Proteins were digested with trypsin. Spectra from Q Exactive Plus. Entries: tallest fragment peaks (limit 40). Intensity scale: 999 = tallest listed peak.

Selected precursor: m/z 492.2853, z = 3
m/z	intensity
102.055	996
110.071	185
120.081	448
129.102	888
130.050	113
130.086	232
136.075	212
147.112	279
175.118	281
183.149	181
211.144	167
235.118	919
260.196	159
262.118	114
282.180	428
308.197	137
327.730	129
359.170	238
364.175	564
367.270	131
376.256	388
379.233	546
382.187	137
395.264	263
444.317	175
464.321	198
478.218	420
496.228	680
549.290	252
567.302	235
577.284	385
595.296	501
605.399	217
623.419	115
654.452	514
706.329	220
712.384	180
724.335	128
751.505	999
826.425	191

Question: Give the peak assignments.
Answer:
* 102.06 = immonium E
* 110.07 = immonium H
* 120.08 = immonium F
* 129.10 = y1-H2O
* 130.09 = y1-NH3
* 147.11 = y1
* 183.15 = int. PL-CO
* 211.14 = int. PL
* 235.12 = b2
* 260.20 = y2
* 262.12 = int. FN
* 282.18 = int. PLA
* 308.20 = int. PPL
* 327.73 = y6^2
* 359.17 = int. PFN
* 364.18 = b3-H2O
* 376.26 = y7^2
* 379.23 = int. PPLA
* 382.19 = b3
* 395.26 = int. PLAI
* 444.32 = y4
* 478.22 = b4-H2O
* 496.23 = b4
* 567.30 = a5
* 577.28 = b5-H2O
* 595.30 = b5
* 605.40 = int. PPLAIL
* 654.45 = y6
* 706.33 = b6-H2O
* 724.34 = b6
* 751.51 = y7

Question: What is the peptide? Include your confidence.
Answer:
#1 HPFNVEPPLAILK, 0.99

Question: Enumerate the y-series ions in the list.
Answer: y1, y2, y4, y6 and y7.

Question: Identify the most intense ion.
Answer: m/z: 751.505 | Ion: y7 | Description: the last 7 residues (PPLAILK), charge 1+

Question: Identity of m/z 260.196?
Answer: m/z 260.196 = y2; the last 2 residues (LK), charge 1+.

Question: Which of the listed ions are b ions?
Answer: b2, b3, b4, b5 and b6.